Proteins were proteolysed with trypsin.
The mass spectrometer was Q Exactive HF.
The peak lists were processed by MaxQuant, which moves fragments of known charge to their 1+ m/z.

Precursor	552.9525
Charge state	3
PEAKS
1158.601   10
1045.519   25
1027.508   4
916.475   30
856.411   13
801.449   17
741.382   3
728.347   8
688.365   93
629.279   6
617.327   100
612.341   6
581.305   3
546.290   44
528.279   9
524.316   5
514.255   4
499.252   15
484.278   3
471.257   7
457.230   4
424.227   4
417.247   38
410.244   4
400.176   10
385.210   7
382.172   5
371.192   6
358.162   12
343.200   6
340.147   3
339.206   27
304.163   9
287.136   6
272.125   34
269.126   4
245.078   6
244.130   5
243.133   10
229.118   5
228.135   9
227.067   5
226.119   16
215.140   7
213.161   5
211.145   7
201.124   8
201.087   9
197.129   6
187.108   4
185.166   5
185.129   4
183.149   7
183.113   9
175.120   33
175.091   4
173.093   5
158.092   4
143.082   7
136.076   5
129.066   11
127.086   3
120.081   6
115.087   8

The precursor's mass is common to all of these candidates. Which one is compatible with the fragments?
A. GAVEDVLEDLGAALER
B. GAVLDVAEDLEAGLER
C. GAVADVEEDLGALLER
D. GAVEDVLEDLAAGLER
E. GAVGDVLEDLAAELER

Which one? E, GAVGDVLEDLAAELER. Per candidate, the matched b and y ions number 5 for A, 5 for B, 5 for C, 5 for D and 16 for E.

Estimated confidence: 0.99
Ion assignments: 617.327 -> y5, 688.365 -> y6, 546.290 -> y4, 417.247 -> y3, 272.125 -> internal VGD, 175.120 -> y1, 916.475 -> y8, 1045.519 -> y9, 801.449 -> y7, 499.252 -> b6, 856.411 -> b9, 358.162 -> internal LED, 129.066 -> b2, 243.133 -> internal LE, 1158.601 -> y10, 304.163 -> y2, 528.279 -> y4-H2O, 201.087 -> internal AE, 228.135 -> b3, 115.087 -> internal AA-CO, 201.124 -> internal DL-CO, 215.140 -> internal LE-CO, 385.210 -> internal GDVL, 143.082 -> internal AA, 471.257 -> a6, 371.192 -> internal VGDV, 287.136 -> y2-NH3, 612.341 -> b7, 245.078 -> internal ED, 173.093 -> internal AE-CO, 229.118 -> internal DL, 185.166 -> internal VL-CO, 213.161 -> internal VL, 227.067 -> internal ED-H2O, 382.172 -> b5-H2O, 1027.508 -> y9-H2O, 185.129 -> internal LA, 514.255 -> y9-H2O^2, 457.230 -> internal DVLE, 158.092 -> y1-NH3, 741.382 -> b8